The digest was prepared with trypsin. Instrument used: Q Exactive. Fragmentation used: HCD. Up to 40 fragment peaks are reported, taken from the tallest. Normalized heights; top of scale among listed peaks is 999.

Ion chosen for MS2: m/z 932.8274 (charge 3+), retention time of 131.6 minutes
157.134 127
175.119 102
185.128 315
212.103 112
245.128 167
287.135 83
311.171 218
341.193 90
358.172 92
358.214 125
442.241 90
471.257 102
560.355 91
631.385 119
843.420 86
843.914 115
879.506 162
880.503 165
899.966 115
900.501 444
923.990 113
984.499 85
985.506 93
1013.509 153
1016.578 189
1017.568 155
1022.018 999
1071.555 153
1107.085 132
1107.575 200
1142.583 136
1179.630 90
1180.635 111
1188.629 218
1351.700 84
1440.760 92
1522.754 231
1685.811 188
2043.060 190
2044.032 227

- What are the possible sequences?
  {"LALSQAAVPFIYGNYGDTNAVASGLKR": "99%"}

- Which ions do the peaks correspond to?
  a2 157.134
y1 175.119
b2 185.128
int PF 245.128
int SQA 287.135
int SQAA 358.172
int PFI 358.214
y5 560.355
y6 631.385
y16²⁺ 843.420
y16²⁺ 13C 843.914
y17²⁺ 899.966
y19-NH3²⁺ 1013.509
y10 1016.578
y19²⁺ 1022.018
y20²⁺ 1071.555
y21²⁺ 1107.085
y22²⁺ 1142.583
y12 1188.629
y13 1351.700
y15 1522.754
y16 1685.811
y19 2043.060

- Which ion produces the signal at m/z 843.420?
  Peak at m/z 843.420, assigned y16²⁺: the last 16 residues (YGNYGDTNAVASGLKR), charge 2+.